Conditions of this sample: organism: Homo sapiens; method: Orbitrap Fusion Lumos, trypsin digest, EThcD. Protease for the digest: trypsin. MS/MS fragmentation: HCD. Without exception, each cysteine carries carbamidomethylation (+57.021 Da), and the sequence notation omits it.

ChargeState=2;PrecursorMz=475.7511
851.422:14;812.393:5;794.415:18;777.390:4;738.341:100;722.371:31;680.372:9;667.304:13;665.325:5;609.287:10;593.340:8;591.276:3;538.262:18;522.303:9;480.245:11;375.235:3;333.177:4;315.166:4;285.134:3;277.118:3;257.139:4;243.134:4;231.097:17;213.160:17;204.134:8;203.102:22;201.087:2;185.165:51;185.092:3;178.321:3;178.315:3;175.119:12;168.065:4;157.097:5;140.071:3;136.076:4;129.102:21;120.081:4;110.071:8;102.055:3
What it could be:
1. VIAESFER (confidence 50%)
2. VLAESFER (confidence 50%)
Peaks accounted for (top candidate): 102.055 = Imm-E, 120.081 = Imm-F, 175.119 = y1, 185.165 = a2, 201.087 = int AE, 213.160 = b2, 277.118 = int FE, 538.262 = y4, 667.304 = y5, 738.341 = y6, 851.422 = y7